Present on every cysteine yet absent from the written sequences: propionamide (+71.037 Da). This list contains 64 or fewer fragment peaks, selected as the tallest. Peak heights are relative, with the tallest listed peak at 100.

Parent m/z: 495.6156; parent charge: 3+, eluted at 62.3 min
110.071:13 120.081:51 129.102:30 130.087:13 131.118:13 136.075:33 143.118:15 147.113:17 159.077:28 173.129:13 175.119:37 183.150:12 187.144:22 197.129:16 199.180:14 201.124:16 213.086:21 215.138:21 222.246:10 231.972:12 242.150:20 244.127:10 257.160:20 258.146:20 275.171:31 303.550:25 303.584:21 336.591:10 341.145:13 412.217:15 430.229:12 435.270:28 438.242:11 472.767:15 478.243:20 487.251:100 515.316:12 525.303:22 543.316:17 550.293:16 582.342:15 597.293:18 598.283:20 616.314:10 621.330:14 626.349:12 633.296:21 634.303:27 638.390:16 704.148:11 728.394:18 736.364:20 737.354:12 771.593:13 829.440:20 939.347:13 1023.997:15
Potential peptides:
1) TGTGLLLTLQPDQK | 0.99
Backbone bonds with an ion: 8 of 13
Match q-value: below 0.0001
Residues whose order the peaks leave open: T1-G2, T3-L5, L9-Q10, P11-D12
Peak labels:
- 487.251: y(4)
- 275.171: y(2)
- 129.102: y(1)-H2O
- 159.077: b(2)
- 525.303: b(6)-H2O
- 598.283: y(5)-NH3
- 829.440: y(7)
- 258.146: y(2)-NH3
- 257.160: y(2)-H2O
- 728.394: y(6)
- 597.293: y(5)-H2O
- 543.316: b(6)
- 147.113: y(1)
- 638.390: b(7)-H2O
- 412.217: b(5)-H2O
- 130.087: y(1)-NH3
- 341.145: internal QPD
- 430.229: b(5)
- 515.316: a(6)
- 244.127: y(4)²⁺

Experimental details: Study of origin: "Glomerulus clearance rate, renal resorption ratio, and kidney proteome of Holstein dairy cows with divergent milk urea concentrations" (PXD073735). Sample organism: Bos taurus. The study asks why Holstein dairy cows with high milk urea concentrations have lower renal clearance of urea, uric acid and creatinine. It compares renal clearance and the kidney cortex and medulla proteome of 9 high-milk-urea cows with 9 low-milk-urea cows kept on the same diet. Recorded for this sample: strain: German Holstein; material: kidney cortex and medulla; medium: total mixed ration, 15% crude protein. Digestion enzyme: trypsin. Instrument used: Q Exactive HF.